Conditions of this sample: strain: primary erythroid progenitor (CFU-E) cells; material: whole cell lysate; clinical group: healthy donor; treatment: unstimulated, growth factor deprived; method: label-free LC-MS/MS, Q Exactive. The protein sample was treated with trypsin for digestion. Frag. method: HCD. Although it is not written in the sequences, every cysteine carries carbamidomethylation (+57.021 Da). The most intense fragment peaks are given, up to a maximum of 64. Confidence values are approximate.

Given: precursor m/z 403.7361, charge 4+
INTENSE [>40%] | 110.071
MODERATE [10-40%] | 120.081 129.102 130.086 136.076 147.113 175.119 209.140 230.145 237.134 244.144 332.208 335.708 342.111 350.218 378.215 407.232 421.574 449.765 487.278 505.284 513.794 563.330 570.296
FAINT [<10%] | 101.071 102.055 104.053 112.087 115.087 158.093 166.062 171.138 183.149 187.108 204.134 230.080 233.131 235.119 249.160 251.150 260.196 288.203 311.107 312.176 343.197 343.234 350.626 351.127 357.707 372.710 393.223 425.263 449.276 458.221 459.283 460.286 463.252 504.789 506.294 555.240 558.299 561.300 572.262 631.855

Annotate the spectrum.
175.119: y1 +R
335.708: y5^2+
393.223: y6^2+ +N[+0.9840]
449.765: y7^2+ +L
513.794: y8^2+ +Q
563.330: y9^2+ +V
631.855: y10^2+ +H
421.574: y10^3+
237.134: b2 +HV
350.218: b3 +L
487.278: b4 +H
244.144: b4^2+
357.707: b6^2+ +VQ
158.093: y1-NH3
505.284: y8-NH3^2+
332.208: b3-H2O
463.252: b8-NH3^2+
209.140: a2
459.283: a4
251.150: internal LH
101.071: Imm-Q
110.071: Imm-H
112.087: Imm-R-NH3

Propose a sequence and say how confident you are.
HVLHVQLN[+0.9840]RPNKR
Probability: 95%
Could also be: n/a

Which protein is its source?
Delta(3,5)-Delta(2,4)-dienoyl-CoA isomerase, mitochondrial (ECH1, Q13011), residues 66 to 78.

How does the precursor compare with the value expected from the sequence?
From the calculated m/z, 403.7352, an error of +2.2 ppm follows.